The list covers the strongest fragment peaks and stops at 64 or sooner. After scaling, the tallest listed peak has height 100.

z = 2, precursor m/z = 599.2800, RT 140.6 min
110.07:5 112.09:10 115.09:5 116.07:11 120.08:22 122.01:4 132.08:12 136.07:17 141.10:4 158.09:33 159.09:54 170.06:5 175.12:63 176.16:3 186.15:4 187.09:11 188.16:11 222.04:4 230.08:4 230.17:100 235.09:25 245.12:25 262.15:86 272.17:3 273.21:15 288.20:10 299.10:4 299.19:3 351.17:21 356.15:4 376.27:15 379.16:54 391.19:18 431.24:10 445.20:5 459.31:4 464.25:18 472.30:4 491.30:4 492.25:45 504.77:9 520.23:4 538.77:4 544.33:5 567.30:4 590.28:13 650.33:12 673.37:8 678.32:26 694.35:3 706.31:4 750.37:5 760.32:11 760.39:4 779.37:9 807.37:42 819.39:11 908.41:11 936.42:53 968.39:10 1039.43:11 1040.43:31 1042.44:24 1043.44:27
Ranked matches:
* [TMT6plex]-C[Methylthio]LWEESR - 0.99
Molecular formula: C48[13C]4H81N12[15N]O15S2
Theoretical neutral mass: 1196.5521 Da
Intensity explained: 65%
Bonds covered: 6 of 6
Precursor neutral mass: 1196.545 Da
Identified fragments: imm. R-NH3 (112.09); y1-NH3 (158.09); imm. W (159.09); y1 (175.12); cleaved tag (230.17); y2-NH3 (245.12); y2 (262.15); a1 (351.17); b1 (379.16); y3 (391.19); a2 (464.25); b2 (492.25); y4 (520.23); prec-H2O++ (590.28); a3 (650.33); b3 (678.32); y5 (706.31); a4 (779.37); b4 (807.37); y6 (819.39); a5 (908.41); b5 (936.42)

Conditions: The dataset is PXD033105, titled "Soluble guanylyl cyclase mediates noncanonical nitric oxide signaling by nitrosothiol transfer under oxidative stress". The study's record names Mus musculus and Rattus norvegicus. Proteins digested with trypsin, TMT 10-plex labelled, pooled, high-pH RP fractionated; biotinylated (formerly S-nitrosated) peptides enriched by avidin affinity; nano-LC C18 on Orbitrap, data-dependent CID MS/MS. Protease used: trypsin. Analysis was carried out on Q Exactive HF.